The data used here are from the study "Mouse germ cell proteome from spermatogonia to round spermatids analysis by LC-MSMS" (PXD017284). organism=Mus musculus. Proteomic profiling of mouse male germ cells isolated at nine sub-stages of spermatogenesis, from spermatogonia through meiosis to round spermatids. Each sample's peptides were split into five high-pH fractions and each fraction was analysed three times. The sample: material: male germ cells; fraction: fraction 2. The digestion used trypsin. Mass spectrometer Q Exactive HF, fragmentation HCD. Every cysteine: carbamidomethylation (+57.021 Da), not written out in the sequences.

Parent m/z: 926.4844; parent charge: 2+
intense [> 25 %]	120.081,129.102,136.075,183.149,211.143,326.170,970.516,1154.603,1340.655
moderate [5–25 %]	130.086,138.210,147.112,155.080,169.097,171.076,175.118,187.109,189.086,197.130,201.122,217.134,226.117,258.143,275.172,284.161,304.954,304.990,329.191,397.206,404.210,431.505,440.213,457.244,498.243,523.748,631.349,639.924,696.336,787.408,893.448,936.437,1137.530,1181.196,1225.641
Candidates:
* STLPIDAPSPLENLEQK, secure
Modifications: none
Theoretical neutral mass: 1850.9626 Da
Precursor mass error: -4.5 ppm
Bonds covered: 9 of 16
Source protein: Microtubule-associated protein 4 (Map4, P27546)
Protein positions: 609-625
Protein's organism: Mus musculus
Assignments:
int. PID 326.170
y10 1154.603
y1-H2O 129.102
y12 1340.655
y8 970.516
b3-H2O 284.161
int. PIDA 397.206
b2-H2O 171.076
y1-NH3 130.086
y11 1225.641
y1 147.112
y3 404.210
y5 631.349
y2-NH3 258.143
y2 275.172
b2 189.086